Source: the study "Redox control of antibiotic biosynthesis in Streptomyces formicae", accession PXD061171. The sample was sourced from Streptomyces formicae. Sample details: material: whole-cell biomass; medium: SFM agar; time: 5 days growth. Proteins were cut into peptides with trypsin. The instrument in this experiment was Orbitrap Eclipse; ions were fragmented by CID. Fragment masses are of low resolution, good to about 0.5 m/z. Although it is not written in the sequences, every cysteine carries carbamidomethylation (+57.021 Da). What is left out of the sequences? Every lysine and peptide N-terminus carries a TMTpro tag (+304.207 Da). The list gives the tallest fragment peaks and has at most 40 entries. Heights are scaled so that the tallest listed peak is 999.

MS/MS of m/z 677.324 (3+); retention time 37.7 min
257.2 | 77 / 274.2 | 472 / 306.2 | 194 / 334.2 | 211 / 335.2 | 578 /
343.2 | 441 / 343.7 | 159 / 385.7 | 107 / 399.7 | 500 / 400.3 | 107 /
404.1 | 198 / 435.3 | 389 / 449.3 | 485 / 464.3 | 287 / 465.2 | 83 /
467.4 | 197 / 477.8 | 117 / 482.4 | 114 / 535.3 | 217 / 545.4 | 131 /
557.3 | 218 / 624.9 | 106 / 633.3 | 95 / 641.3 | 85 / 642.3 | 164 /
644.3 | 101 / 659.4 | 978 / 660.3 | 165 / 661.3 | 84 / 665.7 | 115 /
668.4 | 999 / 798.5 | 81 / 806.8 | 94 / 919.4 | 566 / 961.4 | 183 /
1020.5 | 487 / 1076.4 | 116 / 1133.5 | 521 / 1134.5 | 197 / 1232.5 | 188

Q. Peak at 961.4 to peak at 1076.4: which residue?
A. Difference 115.0, in line with aspartate (D) (residue mass 115.0).

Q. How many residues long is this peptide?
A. It contains 15 residues.

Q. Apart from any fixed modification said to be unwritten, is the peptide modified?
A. None to report.

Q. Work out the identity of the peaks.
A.
- 961.4: y8+
- 1076.4: y9+ +D
- 1133.5: y10+ +G
- 1232.5: y11+ +V
- 557.3: b2+ +DH
- 343.2: b3++ +Q
- 798.5: b4+ +L
- 399.7: b4++
- 449.3: b5++ +V
- 477.8: b6++ +G
- 535.3: b7++ +D
- 806.8: b12++
- 644.3: y5-NH3+
- 668.4: b3-NH3+
- 919.4: b14-H2O++
- 1134.5: y10+ isotope

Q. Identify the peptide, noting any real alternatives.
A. DHQLVGDGDQQDQDR - 99%

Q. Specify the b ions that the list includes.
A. b2, b3, b4, b5, b6, b7 and b12.